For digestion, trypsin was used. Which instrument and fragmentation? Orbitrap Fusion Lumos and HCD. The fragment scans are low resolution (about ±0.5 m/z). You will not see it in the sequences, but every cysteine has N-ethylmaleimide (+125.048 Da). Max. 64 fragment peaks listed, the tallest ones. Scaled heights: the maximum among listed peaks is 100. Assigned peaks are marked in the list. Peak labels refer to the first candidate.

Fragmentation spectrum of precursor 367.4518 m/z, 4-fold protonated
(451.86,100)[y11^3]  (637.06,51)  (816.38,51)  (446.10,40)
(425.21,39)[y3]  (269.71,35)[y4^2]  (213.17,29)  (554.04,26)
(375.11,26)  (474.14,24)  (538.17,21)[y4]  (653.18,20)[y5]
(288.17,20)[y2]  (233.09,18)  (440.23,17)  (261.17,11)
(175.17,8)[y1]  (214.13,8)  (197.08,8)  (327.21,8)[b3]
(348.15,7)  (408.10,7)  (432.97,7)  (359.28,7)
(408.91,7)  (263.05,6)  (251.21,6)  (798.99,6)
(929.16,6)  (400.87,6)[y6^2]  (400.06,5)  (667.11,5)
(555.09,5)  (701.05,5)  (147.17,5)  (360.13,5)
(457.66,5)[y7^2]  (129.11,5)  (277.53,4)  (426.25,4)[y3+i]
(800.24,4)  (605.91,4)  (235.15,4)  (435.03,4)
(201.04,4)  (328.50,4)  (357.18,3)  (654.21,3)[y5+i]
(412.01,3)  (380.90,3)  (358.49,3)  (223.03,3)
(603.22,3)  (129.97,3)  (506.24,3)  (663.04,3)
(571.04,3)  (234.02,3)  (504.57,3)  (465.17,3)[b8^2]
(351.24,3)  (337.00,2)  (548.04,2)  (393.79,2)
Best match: LGRPENFDIHIR
Posterior probability: 99%
Elemental formula: C65H103N21O18 | Monoisotopic mass: 1465.7790 Da | Mass error: -0.6 ppm | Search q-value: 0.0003 | Order taken from the database: G2-R3, P4-E5